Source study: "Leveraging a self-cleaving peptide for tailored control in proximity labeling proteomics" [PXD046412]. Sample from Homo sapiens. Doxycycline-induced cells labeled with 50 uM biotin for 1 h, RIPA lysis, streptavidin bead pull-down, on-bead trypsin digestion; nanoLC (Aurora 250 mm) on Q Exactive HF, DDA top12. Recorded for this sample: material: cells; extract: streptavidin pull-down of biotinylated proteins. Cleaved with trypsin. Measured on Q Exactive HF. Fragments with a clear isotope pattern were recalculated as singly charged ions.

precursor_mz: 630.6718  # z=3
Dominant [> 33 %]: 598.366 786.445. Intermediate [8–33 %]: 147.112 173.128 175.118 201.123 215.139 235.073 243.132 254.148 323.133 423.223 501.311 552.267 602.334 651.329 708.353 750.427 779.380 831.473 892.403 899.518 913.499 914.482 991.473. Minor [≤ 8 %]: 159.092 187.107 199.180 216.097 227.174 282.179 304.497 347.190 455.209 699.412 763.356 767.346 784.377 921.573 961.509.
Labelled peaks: 175.118 y1 +R | 501.311 y5 | 598.366 y6 +P | 699.412 y7 +T | 786.445 y8 +S | 763.356 b7 | 892.403 b8 +E | 991.473 b9 +V | 323.133 b3-H2O | 173.128 int(IS-CO) | 201.123 int(IS) | 254.148 int(PGV) | 423.223 int(PPID) | 455.209 int(PIDE) | 552.267 int(PPIDE) | 651.329 int(PPIDEV)
Assignment: EPNPPIDEVISTPGVVAR
Confidence: highly likely, 90%
Not ruled out: none
Modifications: none; Molecular formula: C83H136N22O28; Bonds covered: 8 of 17; Taxon: Homo sapiens; Precursor neutral mass: 1888.994 Da; Order not fixed by the main ion series: E1-D7, G14-A17